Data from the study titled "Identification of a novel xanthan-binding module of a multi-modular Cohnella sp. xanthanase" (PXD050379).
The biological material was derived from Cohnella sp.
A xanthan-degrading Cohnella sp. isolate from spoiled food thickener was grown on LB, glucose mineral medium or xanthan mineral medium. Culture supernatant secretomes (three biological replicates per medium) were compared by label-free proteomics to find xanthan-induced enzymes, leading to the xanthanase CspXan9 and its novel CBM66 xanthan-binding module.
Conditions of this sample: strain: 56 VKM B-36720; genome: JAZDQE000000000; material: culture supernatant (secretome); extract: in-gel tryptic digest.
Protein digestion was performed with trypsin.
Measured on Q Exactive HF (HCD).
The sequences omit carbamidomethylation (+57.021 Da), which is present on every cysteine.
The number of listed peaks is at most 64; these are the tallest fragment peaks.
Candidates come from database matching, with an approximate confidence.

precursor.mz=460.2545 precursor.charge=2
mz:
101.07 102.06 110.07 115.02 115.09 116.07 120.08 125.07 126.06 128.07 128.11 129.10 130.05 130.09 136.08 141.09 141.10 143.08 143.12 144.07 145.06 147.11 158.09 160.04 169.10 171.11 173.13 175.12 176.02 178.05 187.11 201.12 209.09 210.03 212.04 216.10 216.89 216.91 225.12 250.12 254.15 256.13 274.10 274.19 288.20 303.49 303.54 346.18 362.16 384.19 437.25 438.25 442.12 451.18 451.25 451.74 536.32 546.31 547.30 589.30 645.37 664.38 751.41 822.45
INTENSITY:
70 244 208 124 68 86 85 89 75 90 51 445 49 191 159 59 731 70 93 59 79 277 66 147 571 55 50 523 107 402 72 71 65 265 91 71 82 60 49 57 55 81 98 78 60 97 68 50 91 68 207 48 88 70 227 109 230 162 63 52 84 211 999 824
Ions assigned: y1 +R = 175.12; y2 +V = 274.19; y3 +Y = 437.25; y4 +V = 536.32; y5 +Q = 664.38; y6 +S = 751.41; y7 +A = 822.45; b2 +PA = 169.10; b3 +S = 256.13; b4 +Q = 384.19; y1-17 = 158.09; a2 = 141.10; precursor-18(2+) = 451.25; precursor-17(2+) = 451.74; SQ internal = 216.10; imm. Q = 101.07; imm. Y = 136.08
Best candidate: PASQVYVR
Match probability: 99%
Precursor error: +2.3 ppm; Explained intensity: 51%; Cleavages seen: 7 of 7; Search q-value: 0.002; Measured neutral mass: 918.494 Da; Peptide ends: one end was not made by the enzyme; Order not fixed by the main ion series: none